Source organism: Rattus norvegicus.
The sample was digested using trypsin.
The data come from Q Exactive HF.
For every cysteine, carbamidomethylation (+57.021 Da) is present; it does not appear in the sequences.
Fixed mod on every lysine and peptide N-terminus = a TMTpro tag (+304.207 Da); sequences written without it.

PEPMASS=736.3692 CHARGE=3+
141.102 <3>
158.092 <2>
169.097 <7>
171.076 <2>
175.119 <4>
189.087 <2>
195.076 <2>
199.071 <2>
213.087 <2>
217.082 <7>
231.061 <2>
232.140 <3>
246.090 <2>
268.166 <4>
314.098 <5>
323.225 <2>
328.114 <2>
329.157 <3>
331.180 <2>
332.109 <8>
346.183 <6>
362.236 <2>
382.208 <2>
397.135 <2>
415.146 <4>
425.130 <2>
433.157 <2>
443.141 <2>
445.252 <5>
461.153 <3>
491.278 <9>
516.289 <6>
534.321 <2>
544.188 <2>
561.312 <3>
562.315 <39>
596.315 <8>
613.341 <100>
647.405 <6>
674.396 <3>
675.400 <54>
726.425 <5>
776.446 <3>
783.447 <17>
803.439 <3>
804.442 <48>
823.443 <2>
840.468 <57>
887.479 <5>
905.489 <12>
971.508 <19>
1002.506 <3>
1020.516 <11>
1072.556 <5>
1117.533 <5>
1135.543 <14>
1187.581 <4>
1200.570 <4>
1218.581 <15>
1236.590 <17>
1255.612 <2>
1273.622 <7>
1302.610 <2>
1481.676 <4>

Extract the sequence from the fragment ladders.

Precursor m/z 736.3692, charge 3+, neutral mass 2206.086 Da.

Start at 19.018 (water plus a proton) and follow the y series from the C-terminus:
y1 175.119: +156.101 = R
y2 232.140: +57.021 = G
y3 346.183: +114.043 = N
y4 445.252: +99.069 = V
y5 516.289: +71.037 = A
y6 613.341: +97.052 = P
y7 726.425: +113.084 = L/I
y8 783.447: +57.022 = G
y9 840.468: +57.021 = G
y10 971.508: +131.040 = M
y11 1072.556: +101.048 = T
y12 1187.581: +115.025 = D
y13 1302.610: +115.029 = D
Delta (MH+ - last y): 904.48 = an unresolved gap

Starting from a proton (1.007), the b series reads from the N-terminus:
b1 362.236: +361.229 = G with the terminal +304.21
b2 491.278: +129.042 = E
b3 562.315: +71.037 = A
b4 675.400: +113.085 = L/I
b5 804.442: +129.042 = E
b6 905.489: +101.047 = T
b7 1020.516: +115.027 = D
b8 1135.543: +115.027 = D
b9 1236.590: +101.047 = T
b(n) 1481.676: +245.086 = tentatively M + N, order unknown

With a calculated mass of 2206.086 Da, GEAIETDDTMGGIPAVNGR is the matched peptide. The mass differences alone cannot distinguish L from I.

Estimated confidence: firm
Annotation: 175.119 [y(1)+] | 232.140 [y(2)+] | 346.183 [y(3)+] | 445.252 [y(4)+] | 516.289 [y(5)+] | 613.341 [y(6)+] | 726.425 [y(7)+] | 783.447 [y(8)+] | 840.468 [y(9)+] | 971.508 [y(10)+] | 1072.556 [y(11)+] | 1187.581 [y(12)+] | 1302.610 [y(13)+] | 362.236 [b(1)+] | 491.278 [b(2)+] | 562.315 [b(3)+] | 675.400 [b(4)+] | 804.442 [b(5)+] | 905.489 [b(6)+] | 1020.516 [b(7)+] | 1135.543 [b(8)+] | 1236.590 [b(9)+] | 1481.676 [b(12)+] | 158.092 [y(1)-NH3+] | 329.157 [y(3)-NH3+] | 596.315 [y(6)-NH3+] | 823.443 [y(9)-NH3+] | 887.479 [b(6)-H2O+] | 1002.506 [b(7)-H2O+] | 1117.533 [b(8)-H2O+] | 1218.581 [b(9)-H2O+] | 534.321 [a(3)+] | 647.405 [a(4)+] | 776.446 [a(5)+] | 141.102 [internal PA-CO] | 169.097 [internal PA] | 189.087 [internal TD-CO] | 199.071 [internal TD-H2O] | 217.082 [internal TD] | 231.061 [internal DD] | 246.090 [internal MGG] | 268.166 [internal GIP] | 314.098 [internal TDD-H2O] | 332.109 [internal TDD] | 382.208 [internal PAVN] | 433.157 [internal TDDT] | 461.153 [internal ETDD]